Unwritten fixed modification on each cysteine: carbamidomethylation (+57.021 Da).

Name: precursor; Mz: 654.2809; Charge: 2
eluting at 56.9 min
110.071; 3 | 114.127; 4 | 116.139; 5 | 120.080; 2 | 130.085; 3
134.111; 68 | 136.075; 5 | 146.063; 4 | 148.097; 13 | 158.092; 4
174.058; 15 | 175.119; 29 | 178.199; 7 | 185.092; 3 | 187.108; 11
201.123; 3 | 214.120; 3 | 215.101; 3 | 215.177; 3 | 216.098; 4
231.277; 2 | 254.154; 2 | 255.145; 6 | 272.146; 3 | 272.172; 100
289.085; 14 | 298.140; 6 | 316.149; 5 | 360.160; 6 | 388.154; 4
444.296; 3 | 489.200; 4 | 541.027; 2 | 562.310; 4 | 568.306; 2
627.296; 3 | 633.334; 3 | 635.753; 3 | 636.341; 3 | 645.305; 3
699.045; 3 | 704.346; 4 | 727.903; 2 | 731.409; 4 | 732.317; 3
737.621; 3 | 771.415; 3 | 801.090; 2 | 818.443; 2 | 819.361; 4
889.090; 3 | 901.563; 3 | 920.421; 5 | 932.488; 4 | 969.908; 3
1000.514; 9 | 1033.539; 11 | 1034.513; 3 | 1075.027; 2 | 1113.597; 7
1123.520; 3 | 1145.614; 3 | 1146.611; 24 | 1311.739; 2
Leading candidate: [+42.0106]-MDVTSSSGGGDPR
How sure: 99%
Mods: acetylation on the N-terminus; Calculated mass: 1306.5459 Da; Mass error: +1.0 ppm; Intensity explained: 46%; Bond coverage: 7 of 12; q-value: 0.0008; Taxon: Mus musculus; Neutral mass: 1306.547 Da; Residues the ladder does not order: S6-D11
Peak assignments: a1 146.063 | y1-NH3 158.092 | b1 174.058 | y1 175.119 | DV-CO internal 187.108 | VT internal 201.123 | DV internal 215.101 | y2-NH3 255.145 | y2 272.172 | b2 289.085 | DVT-H2O internal 298.140 | DVT internal 316.149 | a3 360.160 | b3 388.154 | b4 489.200 | y8 732.317 | y9 819.361

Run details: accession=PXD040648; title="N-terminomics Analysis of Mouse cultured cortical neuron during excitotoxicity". Sample: Mus musculus. Experimental condition: strain: C57BL/6; material: primary cortical neurons (embryonic, 7 days in vitro); medium: neurobasal medium with B27; extract: N-terminal peptide enrichment (TAILS); fraction: fraction 1. The peptides come from proteins digested with trypsin. Fragmentation: HCD; instrument: LTQ Orbitrap.